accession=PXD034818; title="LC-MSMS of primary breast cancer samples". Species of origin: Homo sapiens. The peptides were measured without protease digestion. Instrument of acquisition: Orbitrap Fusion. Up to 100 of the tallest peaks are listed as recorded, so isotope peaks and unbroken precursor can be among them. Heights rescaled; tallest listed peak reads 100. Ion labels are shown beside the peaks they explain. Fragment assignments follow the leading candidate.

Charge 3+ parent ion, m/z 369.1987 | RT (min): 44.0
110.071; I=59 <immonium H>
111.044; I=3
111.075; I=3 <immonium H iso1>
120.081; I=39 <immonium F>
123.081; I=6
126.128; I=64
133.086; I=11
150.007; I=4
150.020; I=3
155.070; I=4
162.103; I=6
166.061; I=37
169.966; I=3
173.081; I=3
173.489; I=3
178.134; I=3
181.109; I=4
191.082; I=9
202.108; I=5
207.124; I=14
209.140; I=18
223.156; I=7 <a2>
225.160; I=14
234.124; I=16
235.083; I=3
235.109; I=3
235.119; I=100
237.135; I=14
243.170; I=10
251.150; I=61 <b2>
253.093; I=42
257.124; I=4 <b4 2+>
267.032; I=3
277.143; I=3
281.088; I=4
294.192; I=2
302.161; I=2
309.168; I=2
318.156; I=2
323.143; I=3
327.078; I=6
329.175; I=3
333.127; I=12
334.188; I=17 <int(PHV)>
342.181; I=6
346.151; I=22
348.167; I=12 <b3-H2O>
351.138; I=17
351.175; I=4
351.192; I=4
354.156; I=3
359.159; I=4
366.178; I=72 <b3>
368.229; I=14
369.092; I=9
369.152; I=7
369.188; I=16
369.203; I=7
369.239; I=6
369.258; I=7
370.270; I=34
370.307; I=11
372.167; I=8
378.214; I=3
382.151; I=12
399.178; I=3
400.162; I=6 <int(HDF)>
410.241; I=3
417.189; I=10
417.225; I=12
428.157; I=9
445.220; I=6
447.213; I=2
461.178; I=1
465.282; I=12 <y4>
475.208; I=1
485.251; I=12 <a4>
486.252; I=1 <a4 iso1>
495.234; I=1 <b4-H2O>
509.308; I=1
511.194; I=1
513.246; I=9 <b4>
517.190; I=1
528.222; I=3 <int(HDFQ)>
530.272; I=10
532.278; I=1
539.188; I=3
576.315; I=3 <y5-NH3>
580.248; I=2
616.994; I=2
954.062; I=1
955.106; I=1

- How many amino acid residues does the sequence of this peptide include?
  Peptide length = 9 residues.

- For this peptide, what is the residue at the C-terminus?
  L/I, leucine or isoleucine.

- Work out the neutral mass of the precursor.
  1104.574 Da, found by subtracting 1.00728 from the m/z and multiplying the difference by 3.

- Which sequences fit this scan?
  1. IHDFQPHVI, good, 95%

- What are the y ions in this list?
  y4.

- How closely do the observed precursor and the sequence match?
  Computed m/z 369.1978, giving +2.4 ppm error.

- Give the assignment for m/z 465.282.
  m/z 465.282 corresponds to y4, i.e. the last 4 residues (PHVI), charge 1+.

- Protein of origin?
  Methionine adenosyltransferase 2 subunit beta (MAT2B, Q9NZL9), residues 82 to 90.